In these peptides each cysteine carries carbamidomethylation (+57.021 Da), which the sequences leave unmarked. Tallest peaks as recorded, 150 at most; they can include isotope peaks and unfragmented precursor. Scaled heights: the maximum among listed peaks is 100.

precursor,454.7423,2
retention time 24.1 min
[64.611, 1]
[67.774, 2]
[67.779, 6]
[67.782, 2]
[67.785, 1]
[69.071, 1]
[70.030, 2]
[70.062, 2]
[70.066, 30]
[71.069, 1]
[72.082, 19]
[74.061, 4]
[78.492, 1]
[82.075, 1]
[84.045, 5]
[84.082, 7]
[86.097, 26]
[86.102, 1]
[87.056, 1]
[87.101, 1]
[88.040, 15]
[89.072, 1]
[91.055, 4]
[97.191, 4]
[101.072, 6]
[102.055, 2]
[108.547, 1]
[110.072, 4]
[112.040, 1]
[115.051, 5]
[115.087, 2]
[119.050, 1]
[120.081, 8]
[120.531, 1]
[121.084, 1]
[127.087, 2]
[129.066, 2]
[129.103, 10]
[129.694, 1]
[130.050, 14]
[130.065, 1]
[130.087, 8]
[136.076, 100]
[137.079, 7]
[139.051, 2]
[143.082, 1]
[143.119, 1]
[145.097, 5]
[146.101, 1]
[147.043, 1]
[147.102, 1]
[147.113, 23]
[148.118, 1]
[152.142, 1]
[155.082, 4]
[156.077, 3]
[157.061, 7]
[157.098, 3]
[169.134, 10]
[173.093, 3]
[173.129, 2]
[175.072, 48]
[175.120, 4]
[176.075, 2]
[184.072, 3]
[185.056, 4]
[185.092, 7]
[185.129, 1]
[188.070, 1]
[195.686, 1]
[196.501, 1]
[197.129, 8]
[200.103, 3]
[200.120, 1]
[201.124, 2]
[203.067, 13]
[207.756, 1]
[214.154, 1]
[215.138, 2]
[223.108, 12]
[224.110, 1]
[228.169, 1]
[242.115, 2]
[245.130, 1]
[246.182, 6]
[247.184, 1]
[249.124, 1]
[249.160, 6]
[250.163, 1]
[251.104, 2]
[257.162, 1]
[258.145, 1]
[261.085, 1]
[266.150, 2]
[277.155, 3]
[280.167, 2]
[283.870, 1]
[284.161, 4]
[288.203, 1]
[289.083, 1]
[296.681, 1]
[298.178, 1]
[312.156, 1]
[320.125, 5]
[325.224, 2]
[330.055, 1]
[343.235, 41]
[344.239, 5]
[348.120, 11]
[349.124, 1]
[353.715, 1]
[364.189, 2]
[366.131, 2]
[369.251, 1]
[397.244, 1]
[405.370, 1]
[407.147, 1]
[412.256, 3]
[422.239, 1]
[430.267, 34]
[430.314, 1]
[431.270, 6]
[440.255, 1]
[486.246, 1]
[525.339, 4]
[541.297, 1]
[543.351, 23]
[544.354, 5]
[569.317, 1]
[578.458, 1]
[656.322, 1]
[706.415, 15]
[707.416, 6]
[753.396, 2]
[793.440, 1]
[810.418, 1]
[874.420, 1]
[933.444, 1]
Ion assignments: 147.113 y1, 246.182 y2, 343.235 y3, 430.267 y4, 543.351 y5, 706.415 y6, 353.715 y6^2+, 793.440 y7, 203.067 b2, 366.131 b3, 129.103 y1-18, 130.087 y1-17, 228.169 y2-18, 325.224 y3-18, 412.256 y4-18, 525.339 y5-18, 185.056 b2-18, 348.120 b3-18, 88.040 a1, 175.072 a2, 157.098 int(SP-28), 169.134 int(PV-28), 173.129 int(LS-28), 185.092 int(SP), 197.129 int(PV), 201.124 int(LS), 223.108 int(SY-28), 249.160 int(YL-28), 251.104 int(SY), 266.150 int(SPV-18), 277.155 int(YL), 280.167 int(LSP-18), 284.161 int(SPV), 298.178 int(LSP), 364.189 int(SYL), 397.244 int(LSPV), 70.066 imm(P), 72.082 imm(V), 84.082 imm(K-17), 86.097 imm(L/I), 136.076 imm(Y), 71.069 imm(P) iso1, 87.101 imm(L/I) iso1, 137.079 imm(Y) iso1, 148.118 y1 iso1, 176.075 a2 iso1, 224.110 int(SY-28) iso1, 247.184 y2 iso1, 250.163 int(YL-28) iso1, 344.239 y3 iso1, 349.124 b3-18 iso1, 431.270 y4 iso1, 544.354 y5 iso1, 707.416 y6 iso1
Sequences that fit:
  DSYLSPVK	confident, 99%
Mods: none | Monoisotopic mass: 907.4651 Da | Precursor error: +5.4 ppm | Share of listed intensity explained: 77% | Bond coverage: 7 of 7

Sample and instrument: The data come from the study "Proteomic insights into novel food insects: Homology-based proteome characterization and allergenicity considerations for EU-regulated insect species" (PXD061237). Conditions of this sample: material: dried whole insect powder. enzyme=trypsin. The instrument was Q Exactive HF.